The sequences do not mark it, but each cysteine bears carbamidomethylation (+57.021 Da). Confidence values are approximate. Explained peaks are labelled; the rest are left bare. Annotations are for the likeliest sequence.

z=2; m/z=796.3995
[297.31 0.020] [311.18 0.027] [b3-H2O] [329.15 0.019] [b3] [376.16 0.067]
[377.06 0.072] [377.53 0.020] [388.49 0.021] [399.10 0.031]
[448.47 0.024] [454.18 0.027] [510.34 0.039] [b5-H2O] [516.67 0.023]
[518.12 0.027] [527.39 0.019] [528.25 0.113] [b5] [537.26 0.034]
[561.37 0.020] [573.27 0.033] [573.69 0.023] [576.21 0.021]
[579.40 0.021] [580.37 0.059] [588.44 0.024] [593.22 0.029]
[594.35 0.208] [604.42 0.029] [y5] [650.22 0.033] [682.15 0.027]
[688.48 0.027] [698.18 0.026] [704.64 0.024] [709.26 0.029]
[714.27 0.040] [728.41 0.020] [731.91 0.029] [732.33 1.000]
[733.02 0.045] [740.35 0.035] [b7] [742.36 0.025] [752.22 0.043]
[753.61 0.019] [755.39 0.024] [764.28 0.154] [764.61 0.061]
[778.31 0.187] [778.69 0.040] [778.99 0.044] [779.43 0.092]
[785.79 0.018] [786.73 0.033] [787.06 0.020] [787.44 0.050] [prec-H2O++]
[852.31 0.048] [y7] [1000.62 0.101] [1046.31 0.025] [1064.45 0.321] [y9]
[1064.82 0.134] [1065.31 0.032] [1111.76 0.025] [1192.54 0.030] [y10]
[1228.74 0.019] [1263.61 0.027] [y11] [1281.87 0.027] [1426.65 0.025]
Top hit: LSQAQPDTM(ox)ESLKK - strong
Modifications: oxidation on M9 | Molecular formula: C66H114N18O25S | Calculated mass: 1590.7923 Da | Backbone bonds with an ion: 5 of 13 | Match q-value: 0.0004 | From protein: AP-2 complex subunit alpha (AB1Y20_018415, A0AB34JRK4) | Protein positions: 346-359 | Measured neutral mass: 1590.784 Da | Stretches of unproven order: L1-Q3, P6-D7, T8-M9, E10-K14

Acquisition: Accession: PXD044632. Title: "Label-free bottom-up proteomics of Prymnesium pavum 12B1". In terms of species, the sample is from Prymnesium parvum. Lyophilized cells lysed in urea/SDS buffer, sonicated, reduced (DTT), alkylated (IAA), trypsin digested; nanoLC C18 (150 mm) 183-min gradient, Orbitrap Fusion positive mode, data-dependent HCD with ion-trap MS2. Experimental condition: strain: 12B1; material: lyophilized cell pellet; extract: tryptic peptides (urea/SDS lysate). Protein digestion was performed with trypsin. Instrument: Orbitrap Fusion (fragmentation by CID). Fragment masses are of low resolution, good to about 0.5 m/z.